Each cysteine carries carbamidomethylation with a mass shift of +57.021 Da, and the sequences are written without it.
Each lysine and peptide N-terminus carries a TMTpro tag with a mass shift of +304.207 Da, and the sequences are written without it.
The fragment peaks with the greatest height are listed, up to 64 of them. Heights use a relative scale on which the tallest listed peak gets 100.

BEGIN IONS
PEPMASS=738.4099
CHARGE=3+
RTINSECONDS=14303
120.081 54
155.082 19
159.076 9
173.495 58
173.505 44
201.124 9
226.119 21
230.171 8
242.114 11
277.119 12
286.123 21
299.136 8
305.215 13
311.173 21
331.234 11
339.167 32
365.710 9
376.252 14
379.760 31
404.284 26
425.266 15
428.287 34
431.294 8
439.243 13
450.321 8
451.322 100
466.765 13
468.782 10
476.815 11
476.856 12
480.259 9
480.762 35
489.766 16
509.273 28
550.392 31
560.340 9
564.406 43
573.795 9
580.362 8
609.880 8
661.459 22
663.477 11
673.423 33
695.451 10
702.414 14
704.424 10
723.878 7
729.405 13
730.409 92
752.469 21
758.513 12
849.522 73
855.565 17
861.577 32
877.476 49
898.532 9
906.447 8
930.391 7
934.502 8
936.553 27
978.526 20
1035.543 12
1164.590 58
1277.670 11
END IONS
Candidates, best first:
* VTN[-17.0265]GAFTGEISPGMIK (70%)
* anything else (30%)
Assigned peaks: 451.322 = y1, 730.409 = b5, 849.522 = y5, 1164.590 = b9, 120.081 = imm(F), 877.476 = b6, 564.406 = y2, 936.553 = y6, 404.284 = b1, 286.123 = PGM internal, 752.469 = y4, 978.526 = b7, 155.082 = PG internal, 425.266 = y5(2+), 702.414 = a5, 305.215 = intact tag, 1035.543 = b8, 242.114 = SPG internal, 1277.670 = b10, 695.451 = y3, 468.782 = y6(2+), 159.076 = TG internal, 201.124 = IS internal

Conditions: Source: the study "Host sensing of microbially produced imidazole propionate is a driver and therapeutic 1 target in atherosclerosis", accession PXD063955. Sample organism: Mus musculus. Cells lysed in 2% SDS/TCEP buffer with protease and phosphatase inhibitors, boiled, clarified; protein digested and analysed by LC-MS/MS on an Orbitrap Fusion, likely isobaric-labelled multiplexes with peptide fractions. The protease used was trypsin. Setup: Orbitrap Fusion, HCD.